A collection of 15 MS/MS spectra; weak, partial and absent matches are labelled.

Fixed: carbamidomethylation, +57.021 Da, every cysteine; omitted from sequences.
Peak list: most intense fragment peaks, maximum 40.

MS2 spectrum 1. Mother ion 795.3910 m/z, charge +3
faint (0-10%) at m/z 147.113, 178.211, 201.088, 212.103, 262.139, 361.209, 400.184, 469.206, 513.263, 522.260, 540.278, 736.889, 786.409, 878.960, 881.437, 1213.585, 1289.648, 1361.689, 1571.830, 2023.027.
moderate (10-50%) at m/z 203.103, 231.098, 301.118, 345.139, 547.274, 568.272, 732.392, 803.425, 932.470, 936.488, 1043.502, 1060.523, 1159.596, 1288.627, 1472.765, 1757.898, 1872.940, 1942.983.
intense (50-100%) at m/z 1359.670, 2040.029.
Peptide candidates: {"TENPAN(deam)GQVIAEVQEAGKADVDK": "99%"}
Fragment ions: 147.113 y1, 201.088 AE internal, 203.103 a2, 212.103 NP internal, 231.098 b2, 262.139 y2, 345.139 b3, 361.209 y3, 400.184 N(deam)GQV internal, 469.206 PAN(deam)GQ internal, 522.260 y10-NH3^2, 547.274 y5, 568.272 PAN(deam)GQV internal, 732.392 y7, 736.889 y14^2, 786.409 y15^2, 803.425 y8, 878.960 y17^2, 932.470 y9, 936.488 y18^2, 1043.502 y10-NH3, 1060.523 y10, 1159.596 y11, 1288.627 y12, 1359.670 y13, 1472.765 y14, 1571.830 y15, 1942.983 y19, 2023.027 y20-NH3, 2040.029 y20

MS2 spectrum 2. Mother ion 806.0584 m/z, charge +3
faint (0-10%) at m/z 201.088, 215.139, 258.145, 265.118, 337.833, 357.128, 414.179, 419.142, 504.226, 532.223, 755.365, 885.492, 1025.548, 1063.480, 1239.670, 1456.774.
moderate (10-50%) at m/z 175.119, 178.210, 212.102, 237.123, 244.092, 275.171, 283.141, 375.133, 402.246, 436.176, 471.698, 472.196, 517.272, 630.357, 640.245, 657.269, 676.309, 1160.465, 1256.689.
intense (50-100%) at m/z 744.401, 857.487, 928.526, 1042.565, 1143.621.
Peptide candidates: {"QDMPNAMTAAELTNALNLN(deam)NLR": "98%"}
Fragment ions: 175.119 y1, 201.088 AE internal, 212.102 PN internal, 215.139 LT internal, 244.092 b2, 283.141 PNA internal, 357.128 b3-H2O, 375.133 b3, 402.246 y3, 414.179 MPNA internal, 517.272 y4, 630.357 y5, 640.245 b6-NH3, 657.269 b6, 744.401 y6, 857.487 y7, 928.526 y8, 1025.548 y9-NH3, 1042.565 y9, 1143.621 y10, 1160.465 b11, 1239.670 y11-NH3, 1256.689 y11, 1456.774 y13

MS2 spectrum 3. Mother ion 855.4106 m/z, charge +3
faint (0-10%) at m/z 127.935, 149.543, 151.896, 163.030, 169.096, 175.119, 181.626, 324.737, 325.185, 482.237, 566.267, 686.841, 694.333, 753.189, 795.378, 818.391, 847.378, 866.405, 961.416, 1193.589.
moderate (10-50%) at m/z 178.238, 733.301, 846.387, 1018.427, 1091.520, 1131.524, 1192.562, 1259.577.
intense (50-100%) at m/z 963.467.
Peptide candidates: {"M(ox)LDFN(-nh3)NINGLQLTQPATQGGYGGR": "25%", "M(ox)LDFNN(-nh3)INGLQLTQPATQGGYGGR": "25%", "M(ox)LDFNNIN(-nh3)GLQLTQPATQGGYGGR": "20%", "something unlisted": "30%"}
Fragment ions (best match): 169.096 PA internal, 175.119 y1, 482.237 y10^2, 566.267 y6, 694.333 y7, 795.378 y8, 847.378 b7, 866.405 y9, 961.416 b8, 963.467 y10, 1018.427 b9, 1091.520 y11, 1131.524 b10, 1192.562 y12, 1259.577 b11

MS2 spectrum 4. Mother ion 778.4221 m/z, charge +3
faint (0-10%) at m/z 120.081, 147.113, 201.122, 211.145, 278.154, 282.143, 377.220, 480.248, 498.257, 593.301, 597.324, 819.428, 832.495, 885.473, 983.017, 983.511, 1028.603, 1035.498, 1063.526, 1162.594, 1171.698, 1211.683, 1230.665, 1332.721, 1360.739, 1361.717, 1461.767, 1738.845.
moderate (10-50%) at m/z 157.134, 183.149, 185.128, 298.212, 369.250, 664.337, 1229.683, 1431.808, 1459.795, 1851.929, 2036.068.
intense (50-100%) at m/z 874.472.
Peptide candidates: none found

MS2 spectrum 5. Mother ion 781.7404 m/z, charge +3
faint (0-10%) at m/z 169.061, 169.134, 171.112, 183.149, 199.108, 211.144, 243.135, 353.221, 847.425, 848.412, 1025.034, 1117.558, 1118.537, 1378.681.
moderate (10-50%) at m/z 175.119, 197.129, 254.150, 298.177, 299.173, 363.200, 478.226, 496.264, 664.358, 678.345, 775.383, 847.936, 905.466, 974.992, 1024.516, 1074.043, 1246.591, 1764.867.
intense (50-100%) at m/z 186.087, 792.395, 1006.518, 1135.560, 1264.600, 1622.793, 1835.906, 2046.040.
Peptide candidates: {"VPTPLAAAPAPDLLSDQPAPHSR and a sodium ion in place of a proton (+21.982 Da), position not fixed by the fragments": "40%", "something unlisted": "60%"}
Fragment ions: 169.134 a2, 171.112 PT-CO internal, 175.119 y1, 183.149 PL-CO internal, 197.129 b2, 199.108 PT internal, 211.144 PL internal, 298.177 b3, 353.221 PLAA internal, 496.264 y4, 664.358 y6, 775.383 y7-NH3, 847.425 y16^2, 974.992 y19^2, 1074.043 y21^2, 1622.793 y15, 1764.867 y17, 1835.906 y18, 2046.040 y20

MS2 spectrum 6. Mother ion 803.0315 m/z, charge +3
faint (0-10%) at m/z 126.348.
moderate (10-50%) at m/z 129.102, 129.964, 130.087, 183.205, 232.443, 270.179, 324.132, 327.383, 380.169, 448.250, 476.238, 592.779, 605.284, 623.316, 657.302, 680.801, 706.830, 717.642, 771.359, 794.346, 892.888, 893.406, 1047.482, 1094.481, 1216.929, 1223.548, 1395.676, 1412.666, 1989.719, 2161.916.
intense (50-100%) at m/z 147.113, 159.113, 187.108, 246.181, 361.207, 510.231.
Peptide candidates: {"SVADHLGTEHHEVQFDEN(deam)DVK": "98%"}
Fragment ions: 129.102 y1-H2O, 130.087 y1-NH3, 147.113 y1, 159.113 a2, 187.108 b2, 246.181 y2, 324.132 ADH internal, 361.207 y3, 476.238 y4, 510.231 b5, 592.779 b11^2, 605.284 y5, 623.316 b6, 657.302 b12^2, 680.801 y11^2, 706.830 b13^2, 892.888 y15^2, 893.406 b16-NH3^2, 1047.482 b10, 1094.481 y9, 1223.548 y10, 1412.666 b13, 2161.916 b19

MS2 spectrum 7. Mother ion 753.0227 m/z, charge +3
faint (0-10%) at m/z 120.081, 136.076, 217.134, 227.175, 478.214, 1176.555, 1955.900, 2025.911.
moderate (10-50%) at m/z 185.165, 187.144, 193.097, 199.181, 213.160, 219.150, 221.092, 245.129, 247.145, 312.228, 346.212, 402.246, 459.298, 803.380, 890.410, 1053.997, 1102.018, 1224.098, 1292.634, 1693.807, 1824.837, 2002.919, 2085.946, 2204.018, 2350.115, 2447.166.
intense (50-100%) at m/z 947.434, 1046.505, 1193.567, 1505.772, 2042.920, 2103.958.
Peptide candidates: {"TISMMAGDGPHNVAMLNN(deam)GAVR": "25%", "something unlisted": "75%"}
Fragment ions: 187.144 a2, 402.246 y4, 803.380 y16-NH3^2, 1693.807 y17, 1824.837 y18, 1955.900 y19, 2042.920 y20

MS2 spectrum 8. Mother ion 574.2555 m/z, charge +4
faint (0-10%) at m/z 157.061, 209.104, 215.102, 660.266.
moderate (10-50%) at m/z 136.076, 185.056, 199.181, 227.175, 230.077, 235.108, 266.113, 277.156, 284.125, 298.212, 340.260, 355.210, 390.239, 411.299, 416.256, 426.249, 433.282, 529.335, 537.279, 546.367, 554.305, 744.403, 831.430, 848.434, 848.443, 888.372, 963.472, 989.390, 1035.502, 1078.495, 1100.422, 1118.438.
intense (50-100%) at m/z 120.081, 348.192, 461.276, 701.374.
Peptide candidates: {"NN(deam)VEYHETEVDDFFQAHAK": "65%", "N(deam)NVEYHETEVDDFFQAHAK": "25%"}
Fragment ions (best match): 120.081 F immonium, 136.076 Y immonium, 209.104 AH internal, 215.102 N(deam)V internal, 230.077 b2, 355.210 y3, 426.249 y4, 537.279 y5-NH3, 554.305 y5, 701.374 y6, 848.443 y7, 963.472 y8, 1078.495 y9, 1100.422 b9-NH3

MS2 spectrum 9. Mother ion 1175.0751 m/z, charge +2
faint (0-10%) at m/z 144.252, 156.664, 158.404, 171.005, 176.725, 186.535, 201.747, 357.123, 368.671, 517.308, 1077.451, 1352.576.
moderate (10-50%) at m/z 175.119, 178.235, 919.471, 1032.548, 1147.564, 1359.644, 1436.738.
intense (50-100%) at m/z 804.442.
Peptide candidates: {"ILQQTDNLEM(ox)DLN(deam)GVMTLQR": "90%"}
Fragment ions: 175.119 y1, 517.308 y4, 804.442 y7, 919.471 y8, 1032.548 y9, 1147.564 y10

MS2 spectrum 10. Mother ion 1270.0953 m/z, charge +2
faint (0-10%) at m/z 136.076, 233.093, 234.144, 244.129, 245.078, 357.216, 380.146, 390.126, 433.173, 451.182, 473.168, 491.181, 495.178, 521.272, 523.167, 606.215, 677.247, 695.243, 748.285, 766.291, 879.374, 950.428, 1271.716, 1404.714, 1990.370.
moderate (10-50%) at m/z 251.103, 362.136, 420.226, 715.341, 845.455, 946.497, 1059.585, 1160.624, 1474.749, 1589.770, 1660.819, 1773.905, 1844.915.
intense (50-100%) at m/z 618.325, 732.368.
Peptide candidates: {"DEN(deam)YTAALADADQTITLNPTWSK": "95%"}
Fragment ions: 136.076 Y immonium, 234.144 y2, 244.129 TAA internal, 245.078 b2, 357.216 TAAL internal, 362.136 N(deam)YT-H2O internal, 380.146 N(deam)YT internal, 420.226 y3, 451.182 N(deam)YTA internal, 521.272 y4, 523.167 b4, 606.215 b5-H2O, 618.325 y5, 677.247 b6-H2O, 695.243 b6, 715.341 y6-NH3, 732.368 y6, 748.285 b7-H2O, 766.291 b7, 845.455 y7, 879.374 b8, 946.497 y8, 1059.585 y9, 1160.624 y10, 1474.749 y13, 1589.770 y14, 1660.819 y15, 1773.905 y16, 1844.915 y17

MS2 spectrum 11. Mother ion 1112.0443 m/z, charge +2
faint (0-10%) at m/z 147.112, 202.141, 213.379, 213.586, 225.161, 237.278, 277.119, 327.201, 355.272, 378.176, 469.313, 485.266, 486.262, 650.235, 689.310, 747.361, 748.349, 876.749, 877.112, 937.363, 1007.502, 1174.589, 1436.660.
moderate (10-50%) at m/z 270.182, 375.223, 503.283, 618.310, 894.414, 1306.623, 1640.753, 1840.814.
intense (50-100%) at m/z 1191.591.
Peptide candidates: {"VGIIGGSGFEDPSLFEN(deam)QVEK": "98%"}
Fragment ions: 147.112 y1, 270.182 b3, 277.119 FE internal, 375.223 y3, 485.266 y4-H2O, 486.262 y4-NH3, 503.283 y4, 618.310 y5, 689.310 PSLFEN(deam) internal, 747.361 y6, 894.414 y7, 1007.502 y8, 1191.591 y10, 1306.623 y11, 1840.814 y17

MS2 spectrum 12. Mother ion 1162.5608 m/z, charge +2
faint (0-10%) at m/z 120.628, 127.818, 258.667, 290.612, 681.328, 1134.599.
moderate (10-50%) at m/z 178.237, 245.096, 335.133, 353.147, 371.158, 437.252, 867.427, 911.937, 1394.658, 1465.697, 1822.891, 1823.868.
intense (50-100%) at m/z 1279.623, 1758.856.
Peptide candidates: {"EATSIPM(ox)LAN(deam)GNIQSVEDVYR": "85%", "something unlisted": "15%"}
Fragment ions: 245.096 PM(ox) internal, 371.158 b4-H2O, 437.252 y3, 681.328 y5, 867.427 y7, 911.937 y16^2, 1279.623 y11, 1394.658 y12, 1465.697 y13, 1822.891 y16, 1823.868 b18-CH4SO

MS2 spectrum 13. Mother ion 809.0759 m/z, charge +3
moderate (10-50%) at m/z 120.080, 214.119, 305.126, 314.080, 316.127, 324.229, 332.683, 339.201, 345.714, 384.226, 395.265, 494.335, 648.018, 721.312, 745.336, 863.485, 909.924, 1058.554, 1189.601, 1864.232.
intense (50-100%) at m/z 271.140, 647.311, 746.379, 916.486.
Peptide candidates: {"(carb)-GLGLDENGVPIQMAAGLVGQESAR": "40%", "something unlisted": "60%"}
Fragment ions: 214.119 b2, 271.140 b3, 339.201 PIQ internal, 384.226 b4, 647.311 y6, 746.379 y7, 916.486 y9, 1058.554 y11, 1189.601 y12

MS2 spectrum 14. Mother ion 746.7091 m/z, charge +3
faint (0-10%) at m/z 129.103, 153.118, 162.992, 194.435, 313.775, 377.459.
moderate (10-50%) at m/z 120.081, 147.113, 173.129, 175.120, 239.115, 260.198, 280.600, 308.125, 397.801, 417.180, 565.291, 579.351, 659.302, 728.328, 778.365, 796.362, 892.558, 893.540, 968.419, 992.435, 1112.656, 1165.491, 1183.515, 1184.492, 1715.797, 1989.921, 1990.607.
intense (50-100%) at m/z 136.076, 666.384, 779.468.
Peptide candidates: {"THPEVTMN(deam)GASGYLLSGYVLK": "90%"}
Fragment ions: 129.103 y1-H2O, 136.076 Y immonium, 147.113 y1, 239.115 b2, 260.198 y2, 308.125 SGY internal, 579.351 y5, 666.384 y6, 778.365 b7-H2O, 779.468 y7, 796.362 b7, 892.558 y8, 968.419 b9, 1112.656 y10, 1165.491 b12-H2O, 1183.515 b12

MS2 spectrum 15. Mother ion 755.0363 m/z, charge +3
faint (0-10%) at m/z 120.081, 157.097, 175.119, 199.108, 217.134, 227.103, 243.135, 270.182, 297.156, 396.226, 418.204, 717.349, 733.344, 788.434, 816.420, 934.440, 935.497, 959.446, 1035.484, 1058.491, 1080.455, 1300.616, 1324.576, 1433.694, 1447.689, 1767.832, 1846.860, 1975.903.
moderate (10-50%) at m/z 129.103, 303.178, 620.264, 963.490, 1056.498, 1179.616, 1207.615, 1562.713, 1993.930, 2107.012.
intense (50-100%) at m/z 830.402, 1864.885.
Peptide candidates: no confident match

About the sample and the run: Species in the dataset: Spodoptera frugiperda and Trichoplusia ni. Proteolysis was carried out with trypsin. Fragment peaks have been charge-reduced to 1+ wherever their charge could be determined.